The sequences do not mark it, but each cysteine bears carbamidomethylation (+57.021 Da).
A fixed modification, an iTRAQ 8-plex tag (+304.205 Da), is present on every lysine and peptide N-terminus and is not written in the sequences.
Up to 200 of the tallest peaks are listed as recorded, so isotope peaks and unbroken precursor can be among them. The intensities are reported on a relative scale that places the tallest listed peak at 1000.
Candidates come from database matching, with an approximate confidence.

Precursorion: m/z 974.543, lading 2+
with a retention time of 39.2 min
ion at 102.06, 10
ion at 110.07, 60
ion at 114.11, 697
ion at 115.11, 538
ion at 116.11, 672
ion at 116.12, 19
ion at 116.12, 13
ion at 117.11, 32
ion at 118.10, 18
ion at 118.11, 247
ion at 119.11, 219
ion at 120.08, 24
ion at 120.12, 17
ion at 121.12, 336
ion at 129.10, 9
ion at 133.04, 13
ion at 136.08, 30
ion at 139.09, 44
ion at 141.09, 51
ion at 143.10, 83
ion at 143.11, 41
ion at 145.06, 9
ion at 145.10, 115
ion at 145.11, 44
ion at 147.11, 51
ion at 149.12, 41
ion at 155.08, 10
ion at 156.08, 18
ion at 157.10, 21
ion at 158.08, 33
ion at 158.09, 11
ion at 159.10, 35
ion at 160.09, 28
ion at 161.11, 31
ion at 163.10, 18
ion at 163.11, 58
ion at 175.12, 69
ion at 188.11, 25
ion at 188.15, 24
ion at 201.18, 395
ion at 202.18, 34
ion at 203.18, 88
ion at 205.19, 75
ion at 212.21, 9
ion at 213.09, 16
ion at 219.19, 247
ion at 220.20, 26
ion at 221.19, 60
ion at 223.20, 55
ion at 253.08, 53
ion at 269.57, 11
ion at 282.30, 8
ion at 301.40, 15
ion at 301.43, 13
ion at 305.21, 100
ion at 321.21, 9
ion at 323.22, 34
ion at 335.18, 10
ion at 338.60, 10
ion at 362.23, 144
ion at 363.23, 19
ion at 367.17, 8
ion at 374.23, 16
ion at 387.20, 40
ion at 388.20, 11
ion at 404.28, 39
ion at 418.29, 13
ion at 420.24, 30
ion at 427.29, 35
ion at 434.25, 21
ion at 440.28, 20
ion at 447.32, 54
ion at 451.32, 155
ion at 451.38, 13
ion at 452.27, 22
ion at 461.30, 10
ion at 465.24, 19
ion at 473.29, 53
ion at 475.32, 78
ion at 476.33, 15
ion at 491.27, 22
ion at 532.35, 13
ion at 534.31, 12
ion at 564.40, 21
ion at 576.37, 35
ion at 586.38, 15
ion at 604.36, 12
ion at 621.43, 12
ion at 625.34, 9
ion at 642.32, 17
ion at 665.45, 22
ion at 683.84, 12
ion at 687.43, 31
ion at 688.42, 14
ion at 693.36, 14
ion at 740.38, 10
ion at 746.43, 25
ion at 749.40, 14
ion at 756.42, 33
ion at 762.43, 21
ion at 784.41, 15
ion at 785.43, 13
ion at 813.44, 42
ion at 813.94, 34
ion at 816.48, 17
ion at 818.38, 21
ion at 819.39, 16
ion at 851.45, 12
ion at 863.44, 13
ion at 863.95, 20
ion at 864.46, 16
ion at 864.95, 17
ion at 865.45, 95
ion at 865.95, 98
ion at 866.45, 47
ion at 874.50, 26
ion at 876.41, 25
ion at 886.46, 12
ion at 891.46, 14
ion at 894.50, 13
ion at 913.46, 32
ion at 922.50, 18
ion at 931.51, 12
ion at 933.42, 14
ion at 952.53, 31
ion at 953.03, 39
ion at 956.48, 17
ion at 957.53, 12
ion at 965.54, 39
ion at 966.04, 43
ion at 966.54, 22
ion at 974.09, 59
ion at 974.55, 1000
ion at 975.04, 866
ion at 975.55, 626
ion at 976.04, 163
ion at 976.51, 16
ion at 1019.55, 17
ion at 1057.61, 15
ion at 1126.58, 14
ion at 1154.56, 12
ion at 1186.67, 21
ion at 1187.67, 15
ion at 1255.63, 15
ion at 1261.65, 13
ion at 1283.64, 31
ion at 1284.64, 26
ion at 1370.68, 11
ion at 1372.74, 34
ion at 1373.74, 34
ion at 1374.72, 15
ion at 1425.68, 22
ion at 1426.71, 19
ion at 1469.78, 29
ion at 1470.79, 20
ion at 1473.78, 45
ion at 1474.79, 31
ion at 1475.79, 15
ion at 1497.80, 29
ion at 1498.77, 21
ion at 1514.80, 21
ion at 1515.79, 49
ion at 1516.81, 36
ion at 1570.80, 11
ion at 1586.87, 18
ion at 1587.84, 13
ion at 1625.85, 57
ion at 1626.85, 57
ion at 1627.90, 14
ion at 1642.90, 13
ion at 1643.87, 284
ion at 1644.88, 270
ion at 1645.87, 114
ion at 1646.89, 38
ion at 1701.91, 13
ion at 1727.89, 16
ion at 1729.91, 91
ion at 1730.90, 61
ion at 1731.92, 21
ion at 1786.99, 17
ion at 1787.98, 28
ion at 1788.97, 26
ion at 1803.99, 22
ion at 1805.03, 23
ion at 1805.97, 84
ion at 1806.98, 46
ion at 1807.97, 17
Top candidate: GLTGEEQLETLK, carrying a sodium ion in place of a proton (+21.982 Da) at an undetermined site
Estimated confidence: good, 90%
Assignments: 102.06 is immonium E, 114.11 is reporter ion, 115.11 is reporter ion, 116.11 is reporter ion, 116.12 is reporter ion, 117.11 is reporter ion, 118.10 is reporter ion, 118.11 is reporter ion, 119.11 is reporter ion, 120.12 is reporter ion, 121.12 is reporter ion, 362.23 is b(1), 363.23 is b(1) isotope, 447.32 is a(2), 451.32 is y(1), 475.32 is b(2), 564.40 is y(2), 576.37 is b(3), 665.45 is y(3), 762.43 is b(5), 785.43 is y(11)-NH3²⁺, 816.48 is y(4), 891.46 is b(6), 965.54 is precursor-H2O²⁺, 966.04 is precursor-H2O²⁺ isotope, 966.54 is precursor-H2O²⁺ 2nd isotope, 974.55 is precursor²⁺, 975.04 is precursor²⁺ isotope, 975.55 is precursor²⁺ 2nd isotope, 976.04 is precursor²⁺ 3rd isotope, 1019.55 is b(7), 1057.61 is y(6), 1186.67 is y(7), 1187.67 is y(7) isotope, 1283.64 is b(9), 1284.64 is b(9) isotope, 1372.74 is y(9), 1373.74 is y(9) isotope, 1469.78 is a(11), 1470.79 is a(11) isotope, 1473.78 is y(10), 1474.79 is y(10) isotope, 1475.79 is y(10) 2nd isotope, 1497.80 is b(11), 1586.87 is y(11)

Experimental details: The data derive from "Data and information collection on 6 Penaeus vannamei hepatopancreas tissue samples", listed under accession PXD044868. The sample was prepared from Penaeus vannamei. Conditions of this sample: material: hepatopancreas; treatment: white spot syndrome virus infection; time: 12 h post infection. Protein digestion was performed with trypsin. Instrument = Q Exactive HF.